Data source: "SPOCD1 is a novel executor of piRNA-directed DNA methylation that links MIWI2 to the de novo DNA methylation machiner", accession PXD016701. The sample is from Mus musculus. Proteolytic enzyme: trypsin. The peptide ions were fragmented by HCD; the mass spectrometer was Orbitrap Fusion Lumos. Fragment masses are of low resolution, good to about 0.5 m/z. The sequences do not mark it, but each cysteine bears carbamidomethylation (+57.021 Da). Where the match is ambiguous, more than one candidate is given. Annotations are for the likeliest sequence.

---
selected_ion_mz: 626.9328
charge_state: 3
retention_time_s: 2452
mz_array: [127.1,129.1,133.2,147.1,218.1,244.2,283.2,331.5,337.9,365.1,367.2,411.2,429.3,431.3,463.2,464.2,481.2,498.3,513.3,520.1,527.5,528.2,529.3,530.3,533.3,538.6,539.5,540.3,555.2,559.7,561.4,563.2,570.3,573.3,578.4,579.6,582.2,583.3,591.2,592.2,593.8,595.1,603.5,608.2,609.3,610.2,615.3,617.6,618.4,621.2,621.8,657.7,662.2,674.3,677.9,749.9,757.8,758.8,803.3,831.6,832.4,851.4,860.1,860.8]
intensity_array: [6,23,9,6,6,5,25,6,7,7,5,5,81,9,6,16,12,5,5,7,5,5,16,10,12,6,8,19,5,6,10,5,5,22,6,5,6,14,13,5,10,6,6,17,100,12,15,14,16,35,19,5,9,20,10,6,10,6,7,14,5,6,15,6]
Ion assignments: y11^2 at 609.3; precursor-H2O^3 at 621.2; y1-H2O at 129.1; y6 at 674.3; y15^2 at 860.1; y14^2 at 831.6; y13^2 at 757.8; y12^2 at 677.9; y4 at 431.3; a1 at 133.2; b5 at 662.2; b3 at 365.1; y7 at 803.3; y1 at 147.1; b2 at 218.1
Possible identities:
1. CGFCHVGEEENEARGK (very high)
Modifications: only the fixed ones
Molecular formula: C75H115N25O28S2
Monoisotopic mass: 1877.7785 Da
Matched intensity: 35%
From protein: PHD finger protein 6 (Phf6, Q9D4J7)
Location: 212-227
Observed mass: 1877.777 Da